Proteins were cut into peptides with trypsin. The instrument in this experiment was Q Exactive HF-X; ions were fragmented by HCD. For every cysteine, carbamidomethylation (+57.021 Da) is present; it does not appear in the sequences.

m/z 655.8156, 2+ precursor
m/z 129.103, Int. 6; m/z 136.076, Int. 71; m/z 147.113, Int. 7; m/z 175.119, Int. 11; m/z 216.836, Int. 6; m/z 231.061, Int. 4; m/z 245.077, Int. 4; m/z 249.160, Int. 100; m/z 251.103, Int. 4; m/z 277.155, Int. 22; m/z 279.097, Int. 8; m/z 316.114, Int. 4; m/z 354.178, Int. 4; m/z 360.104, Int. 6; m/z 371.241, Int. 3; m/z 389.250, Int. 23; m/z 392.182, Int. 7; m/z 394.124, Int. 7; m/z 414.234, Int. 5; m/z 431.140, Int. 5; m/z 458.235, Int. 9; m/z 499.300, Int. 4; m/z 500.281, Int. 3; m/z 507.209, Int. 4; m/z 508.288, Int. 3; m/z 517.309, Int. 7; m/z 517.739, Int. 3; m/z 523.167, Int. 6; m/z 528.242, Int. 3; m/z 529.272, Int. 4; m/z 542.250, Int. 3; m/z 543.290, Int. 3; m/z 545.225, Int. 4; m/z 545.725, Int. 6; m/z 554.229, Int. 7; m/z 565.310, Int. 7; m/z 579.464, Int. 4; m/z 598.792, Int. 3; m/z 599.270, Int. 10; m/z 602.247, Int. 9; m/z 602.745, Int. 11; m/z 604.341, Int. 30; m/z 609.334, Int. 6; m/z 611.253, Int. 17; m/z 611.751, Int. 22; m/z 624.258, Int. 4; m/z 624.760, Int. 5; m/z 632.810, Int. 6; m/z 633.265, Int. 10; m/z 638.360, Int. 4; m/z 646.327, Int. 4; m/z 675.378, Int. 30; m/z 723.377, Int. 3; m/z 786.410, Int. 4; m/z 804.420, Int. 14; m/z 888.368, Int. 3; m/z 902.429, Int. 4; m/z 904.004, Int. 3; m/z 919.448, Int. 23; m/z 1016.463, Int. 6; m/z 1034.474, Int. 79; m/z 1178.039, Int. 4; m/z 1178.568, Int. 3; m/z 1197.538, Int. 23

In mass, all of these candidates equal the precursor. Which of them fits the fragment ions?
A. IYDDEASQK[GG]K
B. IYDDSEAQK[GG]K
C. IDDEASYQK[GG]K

A. b and y ions matched to peaks: 14 for A, 12 for B and 5 for C.

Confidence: confident, 99%
Explained peaks: {"y1-H2O": 129.103, "Imm-Y": 136.076, "y1": 147.113, "int(DD)": 231.061, "int(DE)": 245.077, "a2": 249.160, "int(YD-CO)": 251.103, "b2": 277.155, "int(YD)": 279.097, "int(DEA)": 316.114, "int(DDE)": 360.104, "y2-H2O": 371.241, "y2": 389.250, "b3": 392.182, "int(YDD)": 394.124, "int(DDEA)": 431.140, "int(SQK[GG])": 458.235, "y3-H2O": 499.300, "y3-NH3": 500.281, "b4": 507.209, "y3": 517.309, "y8 2+": 517.739, "int(YDDE)": 523.167, "int(ASQK[GG])": 529.272, "y9 2+": 599.270, "y4": 604.341, "y5": 675.378, "y6-H2O": 786.410, "y6": 804.420, "y7-NH3": 902.429, "y7": 919.448, "y8-H2O": 1016.463, "y8": 1034.474, "y9": 1197.538}